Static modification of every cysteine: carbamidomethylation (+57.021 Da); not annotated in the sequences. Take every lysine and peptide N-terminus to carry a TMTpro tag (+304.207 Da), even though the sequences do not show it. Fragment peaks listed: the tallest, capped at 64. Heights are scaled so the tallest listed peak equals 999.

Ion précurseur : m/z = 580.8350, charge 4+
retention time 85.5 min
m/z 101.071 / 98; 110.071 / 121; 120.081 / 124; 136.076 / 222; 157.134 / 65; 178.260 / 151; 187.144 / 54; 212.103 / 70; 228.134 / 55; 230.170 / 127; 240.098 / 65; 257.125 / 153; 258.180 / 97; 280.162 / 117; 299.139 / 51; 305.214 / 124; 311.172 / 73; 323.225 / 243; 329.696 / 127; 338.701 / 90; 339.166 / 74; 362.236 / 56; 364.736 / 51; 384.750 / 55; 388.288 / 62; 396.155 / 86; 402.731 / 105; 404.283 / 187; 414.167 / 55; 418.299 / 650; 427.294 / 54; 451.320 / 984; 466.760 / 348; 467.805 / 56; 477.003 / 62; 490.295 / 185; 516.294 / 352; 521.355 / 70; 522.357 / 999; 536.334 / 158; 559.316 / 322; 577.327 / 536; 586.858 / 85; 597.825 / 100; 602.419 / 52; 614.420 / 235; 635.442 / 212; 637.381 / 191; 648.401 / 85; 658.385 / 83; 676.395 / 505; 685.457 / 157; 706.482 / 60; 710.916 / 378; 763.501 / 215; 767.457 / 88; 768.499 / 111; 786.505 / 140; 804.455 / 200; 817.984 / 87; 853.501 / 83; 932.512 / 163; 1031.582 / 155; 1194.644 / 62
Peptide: GQSVQQVYYSIGALAK
Estimated confidence: confident
Modifications: only the fixed ones; Theoretical neutral mass: 2319.3084 Da; Precursor mass error: +1.1 ppm; Explained intensity: 50%; From protein: Myosin-6 (Myh6, Q02566); Residues: 415-430; Organism: Mus musculus; Observed mass: 2319.311 Da
Identified fragments: [(101.071, "immonium Q"), (136.076, "immonium Y"), (228.134, "VQ internal"), (257.125, "QQ internal"), (305.214, "intact tag"), (362.236, "b1"), (396.155, "YYS-H2O internal"), (414.167, "YYS internal"), (451.320, "y1"), (490.295, "b2"), (522.357, "y2"), (559.316, "b3-H2O"), (577.327, "b3"), (635.442, "y3"), (648.401, "a4"), (658.385, "b4-H2O"), (676.395, "b4"), (706.482, "y4"), (763.501, "y5"), (804.455, "b5"), (932.512, "b6"), (1031.582, "b7"), (1194.644, "b8")]

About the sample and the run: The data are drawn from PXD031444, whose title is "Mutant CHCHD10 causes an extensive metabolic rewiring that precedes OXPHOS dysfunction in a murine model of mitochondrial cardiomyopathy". Biological source: Mus musculus. Recorded for this sample: material: heart. Proteins were subjected to digestion with trypsin. Data were collected with HCD fragmentation on Orbitrap Fusion Lumos.